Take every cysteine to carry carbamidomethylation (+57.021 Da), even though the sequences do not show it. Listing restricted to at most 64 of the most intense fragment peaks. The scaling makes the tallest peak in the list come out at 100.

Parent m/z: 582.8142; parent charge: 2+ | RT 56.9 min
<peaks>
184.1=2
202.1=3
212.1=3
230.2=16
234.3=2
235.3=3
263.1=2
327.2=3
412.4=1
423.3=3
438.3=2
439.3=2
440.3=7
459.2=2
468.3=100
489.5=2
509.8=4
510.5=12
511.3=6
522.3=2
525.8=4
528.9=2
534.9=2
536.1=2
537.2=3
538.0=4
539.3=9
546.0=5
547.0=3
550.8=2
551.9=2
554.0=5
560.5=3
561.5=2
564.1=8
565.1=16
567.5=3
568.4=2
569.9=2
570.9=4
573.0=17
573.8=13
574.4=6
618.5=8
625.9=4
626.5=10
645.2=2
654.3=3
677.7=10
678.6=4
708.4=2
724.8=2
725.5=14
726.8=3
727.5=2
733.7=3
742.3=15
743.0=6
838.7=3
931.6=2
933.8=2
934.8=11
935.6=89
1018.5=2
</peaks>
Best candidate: NDPIVDASLSK(+6) (high)
Intensity explained: 53%
Backbone bonds with an ion: 5 of 10
Protein: EH domain-containing and endocytosis protein 1 (EDE1, P34216)
Organism: Saccharomyces cerevisiae
Observed mass: 1163.614 Da
Fragment annotation: 202.1 (a_2) | 212.1 (b_2-H2O) | 230.2 (b_2) | 327.2 (b_3) | 468.3 (y_9++) | 522.3 (b_5-NH3) | 525.8 (y_10++) | 539.3 (b_5) | 626.5 (y_6) | 654.3 (b_6) | 725.5 (y_7 or b_7) | 838.7 (y_8) | 935.6 (y_9)

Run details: This sample is of Saccharomyces cerevisiae origin. Sample conditions: material: daughter cells; treatment: alpha-factor synchronization; time: one cell cycle after G1 release; fraction: fraction 2. Proteolytic enzyme: trypsin. The experiment used LTQ Orbitrap as its mass spectrometer. Fragment m/z values are accurate only to about 0.5.